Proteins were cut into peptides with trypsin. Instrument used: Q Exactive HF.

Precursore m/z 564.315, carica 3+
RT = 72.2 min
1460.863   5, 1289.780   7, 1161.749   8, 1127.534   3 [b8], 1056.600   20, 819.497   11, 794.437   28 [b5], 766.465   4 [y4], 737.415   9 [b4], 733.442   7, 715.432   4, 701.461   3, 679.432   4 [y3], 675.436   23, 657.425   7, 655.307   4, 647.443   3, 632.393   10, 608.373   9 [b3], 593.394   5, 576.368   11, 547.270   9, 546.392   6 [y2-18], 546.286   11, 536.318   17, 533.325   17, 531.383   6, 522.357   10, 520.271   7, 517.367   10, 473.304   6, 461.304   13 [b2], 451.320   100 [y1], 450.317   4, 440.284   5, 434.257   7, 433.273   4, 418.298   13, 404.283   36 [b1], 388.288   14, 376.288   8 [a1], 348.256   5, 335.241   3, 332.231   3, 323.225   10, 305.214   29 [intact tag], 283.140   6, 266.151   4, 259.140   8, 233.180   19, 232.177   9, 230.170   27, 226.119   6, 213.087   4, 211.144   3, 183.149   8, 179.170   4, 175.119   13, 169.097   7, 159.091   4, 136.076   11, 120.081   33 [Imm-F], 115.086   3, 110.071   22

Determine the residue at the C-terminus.
K, lysine.

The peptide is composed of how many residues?
Residue count: 10.

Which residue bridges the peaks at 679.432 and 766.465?
Gap: 87.033 | Match: serine (S) | Residue mass: 87.032

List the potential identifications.
(+304.21)-VGFEGMSDLK(+304.21) - 99%

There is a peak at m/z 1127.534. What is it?
The m/z 1127.534 peak is b8, meaning the first 8 residues (VGFEGMSD), charge 1+.

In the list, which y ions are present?
y1, y3 and y4.